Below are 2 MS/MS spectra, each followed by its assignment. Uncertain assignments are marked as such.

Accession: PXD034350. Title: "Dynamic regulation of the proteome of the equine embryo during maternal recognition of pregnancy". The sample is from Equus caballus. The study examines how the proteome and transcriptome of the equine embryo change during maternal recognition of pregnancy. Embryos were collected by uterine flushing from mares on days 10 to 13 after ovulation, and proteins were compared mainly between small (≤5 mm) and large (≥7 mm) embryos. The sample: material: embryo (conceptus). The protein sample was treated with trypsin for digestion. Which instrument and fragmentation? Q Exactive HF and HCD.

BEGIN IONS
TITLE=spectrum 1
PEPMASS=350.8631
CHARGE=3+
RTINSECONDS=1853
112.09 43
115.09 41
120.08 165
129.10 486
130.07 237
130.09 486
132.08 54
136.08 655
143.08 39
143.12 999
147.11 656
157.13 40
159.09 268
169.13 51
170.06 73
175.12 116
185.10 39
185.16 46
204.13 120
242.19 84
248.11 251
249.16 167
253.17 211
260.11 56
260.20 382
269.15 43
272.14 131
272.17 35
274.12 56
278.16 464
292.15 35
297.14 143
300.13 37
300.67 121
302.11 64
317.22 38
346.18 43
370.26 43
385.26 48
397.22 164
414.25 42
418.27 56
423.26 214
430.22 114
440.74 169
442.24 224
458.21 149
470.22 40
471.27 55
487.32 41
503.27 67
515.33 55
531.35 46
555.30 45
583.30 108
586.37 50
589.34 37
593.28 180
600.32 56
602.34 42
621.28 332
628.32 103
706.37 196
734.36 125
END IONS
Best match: [+57.0215]-IRDWYLK
Match confidence: low
Alternatives: IRD[+57.0215]WYLK [very low]
Marked peaks, taking the likeliest candidate: y1 at 147.11; y2 at 260.20; y3 at 423.26; y6^2+ at 440.74; b3 at 442.24; b4 at 628.32; y1-18 at 129.10; y1-17 at 130.09; y2-18 at 242.19; a1 at 143.12; a3 at 414.25; a4 at 600.32; RD internal at 272.14; DW-28 internal at 274.12; DW internal at 302.11; RDW internal at 458.21; RDWY internal at 621.28; immonium R-17 at 112.09; immonium Y at 136.08; immonium W at 159.09

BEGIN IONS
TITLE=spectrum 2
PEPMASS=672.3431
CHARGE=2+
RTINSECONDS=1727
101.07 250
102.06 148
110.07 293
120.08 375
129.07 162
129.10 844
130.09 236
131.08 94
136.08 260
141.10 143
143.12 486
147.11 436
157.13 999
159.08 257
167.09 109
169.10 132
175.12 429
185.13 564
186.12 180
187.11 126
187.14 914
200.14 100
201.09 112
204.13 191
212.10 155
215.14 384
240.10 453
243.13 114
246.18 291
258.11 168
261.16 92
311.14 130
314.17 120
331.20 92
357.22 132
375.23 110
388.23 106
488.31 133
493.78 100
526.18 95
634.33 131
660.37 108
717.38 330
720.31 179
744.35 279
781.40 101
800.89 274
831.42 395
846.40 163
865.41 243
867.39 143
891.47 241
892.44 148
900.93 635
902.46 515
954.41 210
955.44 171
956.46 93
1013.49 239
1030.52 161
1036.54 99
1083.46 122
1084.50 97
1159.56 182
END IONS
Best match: ALEQANGD[+57.0215]LEVK
Match confidence: fairly high
PTMs: carbamidomethylation on D8
Calculated mass: 1342.6729 Da
Marked peaks: y1 at 147.11; y2 at 246.18; y3 at 375.23; y4 at 488.31; y5 at 660.37; y6 at 717.38; y7 at 831.42; y8 at 902.46; y9 at 1030.52; y10 at 1159.56; b2 at 185.13; b3 at 314.17; y1-18 at 129.10; y1-17 at 130.09; y3-18 at 357.22; y9-17 at 1013.49; a2 at 157.13; immonium Q at 101.07; immonium E at 102.06